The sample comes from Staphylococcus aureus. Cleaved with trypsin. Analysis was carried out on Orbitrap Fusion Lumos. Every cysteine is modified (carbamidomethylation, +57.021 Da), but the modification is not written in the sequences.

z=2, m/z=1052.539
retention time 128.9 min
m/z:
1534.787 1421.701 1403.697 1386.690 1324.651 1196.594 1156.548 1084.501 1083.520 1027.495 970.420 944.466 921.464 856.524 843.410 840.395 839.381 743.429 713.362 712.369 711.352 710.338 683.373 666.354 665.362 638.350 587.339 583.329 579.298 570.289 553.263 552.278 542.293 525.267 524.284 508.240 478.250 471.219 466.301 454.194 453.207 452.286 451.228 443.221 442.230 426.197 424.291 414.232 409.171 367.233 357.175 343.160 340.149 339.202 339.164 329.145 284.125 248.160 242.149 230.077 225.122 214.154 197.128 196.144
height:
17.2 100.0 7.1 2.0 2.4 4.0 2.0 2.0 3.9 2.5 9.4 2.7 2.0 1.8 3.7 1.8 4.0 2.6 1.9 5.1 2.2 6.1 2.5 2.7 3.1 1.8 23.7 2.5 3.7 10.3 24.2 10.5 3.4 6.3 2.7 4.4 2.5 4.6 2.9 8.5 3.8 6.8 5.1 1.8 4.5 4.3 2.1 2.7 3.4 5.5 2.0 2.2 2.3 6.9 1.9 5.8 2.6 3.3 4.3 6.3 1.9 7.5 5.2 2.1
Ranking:
- QIDNVIPQLIMEMTTETK 0.99
Calculated monoisotopic mass: 2103.0592 Da; Explained intensity: 74%; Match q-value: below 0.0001; Observed mass: 2103.063 Da; Residues whose order the peaks leave open: Q1-I2, T15-E16, T17-K18
Annotation: a2+ = 214.154, b2-NH3+ = 225.122, internal DN = 230.077, b2+ = 242.149, y2+ = 248.160, internal DNV = 329.145, b3-H2O+ = 339.164, internal IPQ = 339.202, b3-NH3+ = 340.149, internal IDN = 343.160, b3+ = 357.175, internal IDNV = 442.230, a4+ = 443.221, internal IPQL = 452.286, b4-H2O+ = 453.207, b4-NH3+ = 454.194, b4+ = 471.219, y4+ = 478.250, a5+ = 542.293, b5-H2O+ = 552.278, b5-NH3+ = 553.263, b5+ = 570.289, y5+ = 579.298, internal PQLIM = 583.329, b6-H2O+ = 665.362, b6-NH3+ = 666.354, b6+ = 683.373, y6+ = 710.338, y12++ = 711.352, internal PQLIME = 712.369, y7+ = 839.381, y8+ = 970.420, y10+ = 1196.594, y11+ = 1324.651, y12-H2O+ = 1403.697, y12+ = 1421.701, y13+ = 1534.787